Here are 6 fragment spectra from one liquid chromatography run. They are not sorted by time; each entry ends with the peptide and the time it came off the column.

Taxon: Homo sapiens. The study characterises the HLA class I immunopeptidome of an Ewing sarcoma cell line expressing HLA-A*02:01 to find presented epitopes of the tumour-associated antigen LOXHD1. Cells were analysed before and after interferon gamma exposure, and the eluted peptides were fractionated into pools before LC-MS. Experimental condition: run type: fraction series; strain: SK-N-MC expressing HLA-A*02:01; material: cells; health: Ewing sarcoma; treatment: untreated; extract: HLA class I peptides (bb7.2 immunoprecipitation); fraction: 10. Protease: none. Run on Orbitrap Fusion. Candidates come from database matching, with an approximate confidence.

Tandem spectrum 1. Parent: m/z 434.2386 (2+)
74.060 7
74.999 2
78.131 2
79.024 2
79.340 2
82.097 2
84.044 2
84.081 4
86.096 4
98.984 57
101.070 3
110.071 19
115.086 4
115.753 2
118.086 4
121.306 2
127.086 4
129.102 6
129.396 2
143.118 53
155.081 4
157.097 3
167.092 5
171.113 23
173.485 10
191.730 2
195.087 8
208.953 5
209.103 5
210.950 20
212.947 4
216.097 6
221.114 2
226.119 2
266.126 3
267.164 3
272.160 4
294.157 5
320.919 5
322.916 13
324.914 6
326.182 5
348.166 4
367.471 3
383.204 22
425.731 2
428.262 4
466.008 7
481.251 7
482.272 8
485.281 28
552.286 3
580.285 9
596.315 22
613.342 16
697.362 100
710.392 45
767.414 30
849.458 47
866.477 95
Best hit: AVTNVGHAV, secure
Fragment assignments:
74.060 T immonium
110.071 H immonium
118.086 y1+
143.118 a2+
171.113 b2+
266.126 internal GHA
272.160 b3+
294.157 internal VGH
326.182 y3+
383.204 y4+
482.272 y5+
596.315 y6+
697.362 y7+
RT: 28.0 min

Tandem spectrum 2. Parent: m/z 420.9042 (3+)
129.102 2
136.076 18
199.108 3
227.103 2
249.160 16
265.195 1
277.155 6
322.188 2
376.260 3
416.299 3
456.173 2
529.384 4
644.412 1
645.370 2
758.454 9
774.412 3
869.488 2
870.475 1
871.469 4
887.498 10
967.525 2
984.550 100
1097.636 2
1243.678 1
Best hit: YLPENDLKRL, secure
Fragment assignments:
136.076 Y immonium
199.108 internal PE-CO
227.103 internal PE
249.160 a2+
265.195 y4++
277.155 b2+
416.299 y3+
456.173 internal PEND
529.384 y4+
644.412 y5+
758.454 y6+
869.488 y7-H2O+
870.475 y7-NH3+
887.498 y7+
967.525 y8-NH3+
984.550 y8+
1097.636 y9+
RT: 49.5 min

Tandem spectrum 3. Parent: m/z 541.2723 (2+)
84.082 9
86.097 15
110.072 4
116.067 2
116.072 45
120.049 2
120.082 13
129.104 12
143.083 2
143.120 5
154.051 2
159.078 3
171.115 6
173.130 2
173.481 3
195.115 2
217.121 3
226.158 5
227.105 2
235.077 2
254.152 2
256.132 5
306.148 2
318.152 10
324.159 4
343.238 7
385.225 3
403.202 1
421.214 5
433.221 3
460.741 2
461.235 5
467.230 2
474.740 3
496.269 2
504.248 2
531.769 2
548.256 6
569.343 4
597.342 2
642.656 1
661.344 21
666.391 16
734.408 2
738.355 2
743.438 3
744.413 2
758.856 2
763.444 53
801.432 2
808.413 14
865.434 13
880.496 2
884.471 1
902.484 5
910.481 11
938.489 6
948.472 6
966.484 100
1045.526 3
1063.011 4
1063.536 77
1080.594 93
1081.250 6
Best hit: KM[+15.9949]ASNIFGTP, secure
Fragment assignments:
84.082 K-NH3 immonium
86.097 L/I immonium
116.072 y1+
120.082 F immonium
217.121 y2+
256.132 y3-H2O+
306.148 internal FGT
403.202 y4-H2O+
421.214 y4+
433.221 b8++
474.740 b9-H2O++
548.256 b5+
597.342 b6-CH4SO+
661.344 b6+
744.413 b7-CH4SO+
801.432 b8-CH4SO+
808.413 b7+
865.434 b8+
902.484 b9-CH4SO+
938.489 a9+
948.472 b9-H2O+
966.484 b9+
RT: 48.4 min

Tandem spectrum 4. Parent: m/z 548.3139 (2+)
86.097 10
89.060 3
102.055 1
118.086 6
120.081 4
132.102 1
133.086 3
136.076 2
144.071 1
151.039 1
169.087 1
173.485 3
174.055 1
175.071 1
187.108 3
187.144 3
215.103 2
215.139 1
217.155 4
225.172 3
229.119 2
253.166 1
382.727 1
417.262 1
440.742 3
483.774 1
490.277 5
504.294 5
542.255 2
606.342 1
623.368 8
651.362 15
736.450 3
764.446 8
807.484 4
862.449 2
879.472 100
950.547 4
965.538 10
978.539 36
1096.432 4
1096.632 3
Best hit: RIFSFLDVV, secure
Fragment assignments:
86.097 L/I immonium
118.086 y1+
120.081 F immonium
187.108 internal DV-CO
215.103 internal DV
217.155 y2+
229.119 internal LD
253.166 b2-NH3+
382.727 b6++
417.262 b3+
504.294 b4+
623.368 a5+
651.362 b5+
736.450 a6+
764.446 b6+
862.449 b7-NH3+
879.472 b7+
950.547 a8+
978.539 b8+
RT: 104.0 min

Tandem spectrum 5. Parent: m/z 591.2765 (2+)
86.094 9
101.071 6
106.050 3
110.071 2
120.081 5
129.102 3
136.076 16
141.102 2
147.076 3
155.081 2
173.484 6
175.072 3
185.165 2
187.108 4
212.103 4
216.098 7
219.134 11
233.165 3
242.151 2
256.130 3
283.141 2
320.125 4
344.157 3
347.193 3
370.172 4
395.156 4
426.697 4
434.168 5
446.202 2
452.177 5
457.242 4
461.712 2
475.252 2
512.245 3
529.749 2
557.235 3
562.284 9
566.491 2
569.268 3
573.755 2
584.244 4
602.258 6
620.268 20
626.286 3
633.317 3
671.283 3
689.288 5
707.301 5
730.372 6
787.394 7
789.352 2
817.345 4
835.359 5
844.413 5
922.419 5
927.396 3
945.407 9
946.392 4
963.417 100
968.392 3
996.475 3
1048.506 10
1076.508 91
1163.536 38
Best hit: SSYGGPASQQLS, secure
Fragment assignments:
101.071 Q immonium
106.050 y1+
136.076 Y immonium
147.076 a2+
155.081 internal GP
175.072 b2+
212.103 internal GGP
216.098 internal SQ
219.134 y2+
242.151 internal QL
256.130 internal PAS
283.141 internal GGPA
320.125 b3-H2O+
344.157 internal SQQ
347.193 y3+
395.156 b4+
434.168 b5-H2O+
452.177 b5+
457.242 y4-H2O+
475.252 y4+
512.245 internal PASQQ
562.284 y5+
602.258 b7-H2O+
620.268 b7+
633.317 y6+
689.288 b8-H2O+
707.301 b8+
730.372 y7+
787.394 y8+
817.345 b9-H2O+
835.359 b9+
844.413 y9+
945.407 b10-H2O+
946.392 b10-NH3+
963.417 b10+
1048.506 a11+
1076.508 b11+
RT: 41.2 min

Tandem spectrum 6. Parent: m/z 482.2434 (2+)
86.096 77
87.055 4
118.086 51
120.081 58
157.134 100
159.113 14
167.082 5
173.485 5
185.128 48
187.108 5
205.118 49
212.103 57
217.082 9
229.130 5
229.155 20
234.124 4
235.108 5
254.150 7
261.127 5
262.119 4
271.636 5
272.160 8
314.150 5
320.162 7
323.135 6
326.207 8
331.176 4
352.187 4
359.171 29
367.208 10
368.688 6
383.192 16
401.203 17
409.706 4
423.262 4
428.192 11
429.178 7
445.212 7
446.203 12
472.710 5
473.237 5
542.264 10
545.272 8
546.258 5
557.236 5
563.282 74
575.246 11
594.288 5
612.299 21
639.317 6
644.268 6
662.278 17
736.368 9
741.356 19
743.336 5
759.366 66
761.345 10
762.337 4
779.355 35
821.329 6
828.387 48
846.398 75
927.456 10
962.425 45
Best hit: AISEPNFSV, secure
Fragment assignments:
86.096 L/I immonium
87.055 N immonium
118.086 y1+
120.081 F immonium
157.134 a2+
185.128 b2+
187.108 y2-H2O+
205.118 y2+
212.103 internal PN
217.082 internal SE
234.124 internal NF-CO
235.108 internal FS
254.150 b3-H2O+
262.119 internal NF
272.160 b3+
352.187 y3+
359.171 internal PNF
383.192 b4-H2O+
401.203 b4+
446.203 internal PNFS
473.237 prec-H2O++
545.272 y5-H2O+
546.258 y5-NH3+
563.282 y5+
594.288 b6-H2O+
612.299 b6+
741.356 b7-H2O+
759.366 b7+
761.345 y7-H2O+
762.337 y7-NH3+
779.355 y7+
828.387 b8-H2O+
846.398 b8+
RT: 71.5 min